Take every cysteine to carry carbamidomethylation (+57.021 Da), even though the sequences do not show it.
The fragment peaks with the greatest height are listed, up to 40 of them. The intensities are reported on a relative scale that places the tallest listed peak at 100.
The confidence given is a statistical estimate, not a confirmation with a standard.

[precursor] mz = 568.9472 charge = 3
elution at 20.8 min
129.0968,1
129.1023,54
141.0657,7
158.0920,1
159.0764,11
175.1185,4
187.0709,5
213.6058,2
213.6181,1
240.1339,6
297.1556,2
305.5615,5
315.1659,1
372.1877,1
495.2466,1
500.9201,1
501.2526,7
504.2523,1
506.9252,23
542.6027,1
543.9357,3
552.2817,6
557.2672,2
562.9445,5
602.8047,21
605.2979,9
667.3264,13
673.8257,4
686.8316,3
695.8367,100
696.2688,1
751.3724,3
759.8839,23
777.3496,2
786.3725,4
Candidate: GEKGETGLRGDTGNTGR - 99%
PTMs: none
Elemental formula: C66H113N25O28
Mass error: +0.6 ppm
Matched intensity: 70%
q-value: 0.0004
Protein match: Collagen alpha-2(I) chain (Col1a2, Q01149)
Residues: 661-677
Order not shown by the fragments: G1-E2, G7-R9, G10-D11, G13-N14, T15-G16
Explained peaks:
- y1, 175.1185
- y5, 504.2523
- y6, 605.2979
- y8, 777.3496
- y11++, 552.2817
- y12++, 602.8047
- y13++, 667.3264
- y14++, 695.8367
- y15++, 759.8839
- y15+++, 506.9252
- b2, 187.0709
- b3, 315.1659
- b4, 372.1877
- b14++, 686.8316
- y1-NH3, 158.0920
- y15-NH3++, 751.3724
- b3-H2O, 297.1556
- a2, 159.0764
- precursor-H2O+++, 562.9445

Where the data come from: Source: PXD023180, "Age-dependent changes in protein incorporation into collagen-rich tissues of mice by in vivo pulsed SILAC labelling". Sampled organism(s): Mus musculus. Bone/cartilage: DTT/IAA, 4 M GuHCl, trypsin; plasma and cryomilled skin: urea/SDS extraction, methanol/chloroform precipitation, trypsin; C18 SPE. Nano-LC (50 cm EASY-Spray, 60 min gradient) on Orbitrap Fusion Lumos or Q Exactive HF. Recorded for this sample: treatment: pulsed SILAC heavy lysine diet. enzyme=trypsin. Fragmentation was carried out by HCD.